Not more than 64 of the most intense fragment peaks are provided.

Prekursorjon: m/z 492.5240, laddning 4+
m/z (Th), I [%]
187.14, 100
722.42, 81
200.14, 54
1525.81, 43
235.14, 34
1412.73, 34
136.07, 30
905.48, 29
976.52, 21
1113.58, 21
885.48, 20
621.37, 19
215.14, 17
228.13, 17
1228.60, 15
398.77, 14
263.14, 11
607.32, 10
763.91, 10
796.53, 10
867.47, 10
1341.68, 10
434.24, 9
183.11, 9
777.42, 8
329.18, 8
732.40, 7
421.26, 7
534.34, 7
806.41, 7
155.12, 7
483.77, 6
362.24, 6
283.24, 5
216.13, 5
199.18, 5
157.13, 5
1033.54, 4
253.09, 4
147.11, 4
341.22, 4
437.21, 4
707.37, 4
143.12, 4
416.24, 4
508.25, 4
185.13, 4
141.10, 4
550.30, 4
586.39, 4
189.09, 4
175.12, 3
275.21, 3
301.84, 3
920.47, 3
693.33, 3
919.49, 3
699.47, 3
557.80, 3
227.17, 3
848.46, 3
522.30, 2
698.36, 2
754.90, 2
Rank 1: TINILAIDHAGAGINMSKK
Chance of being right: 99%
Mods: none
Elemental formula: C85H147N25O26S
Monoisotopic mass: 1966.0670 Da
Precursor error: -0.0 ppm
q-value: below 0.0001
Protein match: Epl1 protein (SMACR_08232, A0A8S8ZGS8)
Position in protein: 90-108
Organism: Sordaria macrospora
Observed mass: 1966.067 Da
Residues whose order the peaks leave open: T1-I2, A6-I7, G11-A12, G13-I14, N15-M16
Assigned peaks: 147.11 [y1]; 157.13 [internal LA-CO]; 185.13 [internal LA]; 187.14 [a2]; 199.18 [internal IL-CO]; 200.14 [internal IN-CO]; 215.14 [b2]; 216.13 [internal SK]; 227.17 [internal IL]; 228.13 [internal IN]; 253.09 [internal DH]; 275.21 [y2]; 329.18 [b3]; 341.22 [internal INI]; 362.24 [y3]; 437.21 [internal AIDH]; 607.32 [y5]; 754.90 [y15-NH3++]; 777.42 [y7]; 905.48 [y9]; 976.52 [y10]; 1113.58 [y11]; 1228.60 [y12]; 1412.73 [y14]; 1525.81 [y15]

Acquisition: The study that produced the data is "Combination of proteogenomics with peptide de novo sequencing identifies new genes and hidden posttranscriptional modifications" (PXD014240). Sample organism: Sordaria macrospora. Sample details: strain: R19027 (wild type); genotype: wild type; genome: PRJNA391581; material: mycelium; time: 7 days; medium: BMM liquid medium; method: trypsin digestion, pH 8. Protease used: trypsin.